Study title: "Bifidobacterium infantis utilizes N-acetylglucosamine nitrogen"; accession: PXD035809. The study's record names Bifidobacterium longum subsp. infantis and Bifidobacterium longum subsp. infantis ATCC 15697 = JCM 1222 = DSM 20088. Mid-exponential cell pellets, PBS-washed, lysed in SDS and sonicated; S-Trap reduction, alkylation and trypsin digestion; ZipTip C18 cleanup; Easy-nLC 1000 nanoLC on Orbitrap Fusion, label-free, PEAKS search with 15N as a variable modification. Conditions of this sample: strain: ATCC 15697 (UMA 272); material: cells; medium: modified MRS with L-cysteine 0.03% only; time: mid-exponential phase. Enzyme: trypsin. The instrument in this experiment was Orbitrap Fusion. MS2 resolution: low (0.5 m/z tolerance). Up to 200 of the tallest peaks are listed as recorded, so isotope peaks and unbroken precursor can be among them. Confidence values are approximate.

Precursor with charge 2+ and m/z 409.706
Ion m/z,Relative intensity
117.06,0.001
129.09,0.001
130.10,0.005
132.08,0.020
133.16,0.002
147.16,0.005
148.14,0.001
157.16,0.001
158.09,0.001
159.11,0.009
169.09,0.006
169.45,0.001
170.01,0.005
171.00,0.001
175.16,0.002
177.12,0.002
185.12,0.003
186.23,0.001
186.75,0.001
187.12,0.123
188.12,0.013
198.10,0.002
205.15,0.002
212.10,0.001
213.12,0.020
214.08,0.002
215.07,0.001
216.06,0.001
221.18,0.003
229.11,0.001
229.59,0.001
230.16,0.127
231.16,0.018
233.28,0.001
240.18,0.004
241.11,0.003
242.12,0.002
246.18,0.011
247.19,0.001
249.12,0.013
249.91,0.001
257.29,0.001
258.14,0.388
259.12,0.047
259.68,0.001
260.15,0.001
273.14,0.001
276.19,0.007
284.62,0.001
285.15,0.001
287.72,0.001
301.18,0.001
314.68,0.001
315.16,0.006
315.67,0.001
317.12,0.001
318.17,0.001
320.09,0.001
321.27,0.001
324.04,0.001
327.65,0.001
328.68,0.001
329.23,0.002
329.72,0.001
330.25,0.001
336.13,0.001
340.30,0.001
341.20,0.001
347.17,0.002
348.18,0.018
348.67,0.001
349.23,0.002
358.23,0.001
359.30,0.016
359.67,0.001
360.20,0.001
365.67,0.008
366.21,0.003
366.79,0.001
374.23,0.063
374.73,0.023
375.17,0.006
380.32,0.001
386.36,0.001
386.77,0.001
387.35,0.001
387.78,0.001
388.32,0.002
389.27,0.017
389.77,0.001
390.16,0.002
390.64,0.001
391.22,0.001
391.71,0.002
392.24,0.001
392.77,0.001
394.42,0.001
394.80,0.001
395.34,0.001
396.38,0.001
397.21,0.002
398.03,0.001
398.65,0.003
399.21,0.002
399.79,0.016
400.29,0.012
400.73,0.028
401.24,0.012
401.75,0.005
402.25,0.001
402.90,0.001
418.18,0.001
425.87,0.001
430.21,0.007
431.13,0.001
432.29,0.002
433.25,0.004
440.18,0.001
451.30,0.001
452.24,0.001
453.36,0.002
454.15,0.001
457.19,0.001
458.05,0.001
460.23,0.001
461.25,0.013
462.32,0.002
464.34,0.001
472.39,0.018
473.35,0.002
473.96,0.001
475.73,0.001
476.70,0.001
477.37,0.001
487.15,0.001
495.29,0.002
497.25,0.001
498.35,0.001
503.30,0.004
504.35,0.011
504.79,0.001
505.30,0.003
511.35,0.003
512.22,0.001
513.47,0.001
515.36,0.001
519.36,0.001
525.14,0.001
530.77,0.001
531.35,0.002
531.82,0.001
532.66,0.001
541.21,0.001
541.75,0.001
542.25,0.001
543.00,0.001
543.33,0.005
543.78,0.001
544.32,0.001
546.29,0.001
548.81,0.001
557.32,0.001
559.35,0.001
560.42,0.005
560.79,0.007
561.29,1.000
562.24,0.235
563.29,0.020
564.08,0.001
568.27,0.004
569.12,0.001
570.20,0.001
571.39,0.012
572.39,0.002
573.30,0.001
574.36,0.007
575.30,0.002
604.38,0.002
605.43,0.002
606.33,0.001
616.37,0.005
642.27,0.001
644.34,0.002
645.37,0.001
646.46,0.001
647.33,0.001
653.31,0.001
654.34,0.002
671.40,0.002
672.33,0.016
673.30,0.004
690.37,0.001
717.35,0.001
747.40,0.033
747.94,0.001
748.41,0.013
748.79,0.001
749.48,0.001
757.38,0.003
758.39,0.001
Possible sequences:
- AWGDIEK, probability 0.99
Modified residues: none
Chemical formula: C37H55N9O12
Theoretical neutral mass: 817.3970 Da
Explained intensity: 71%
Cleavages seen: 2 of 6
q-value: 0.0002
Protein's organism: Bifidobacterium longum
Neutral mass: 817.397 Da
Residues the ladder does not order: G3-K7
Fragment assignments: y5 at 561.29 | y6 at 747.40 | y6++ at 374.23 | b2 at 258.14 | a2 at 230.16 | parent-H2O++ at 400.73 | y5 iso1 at 562.24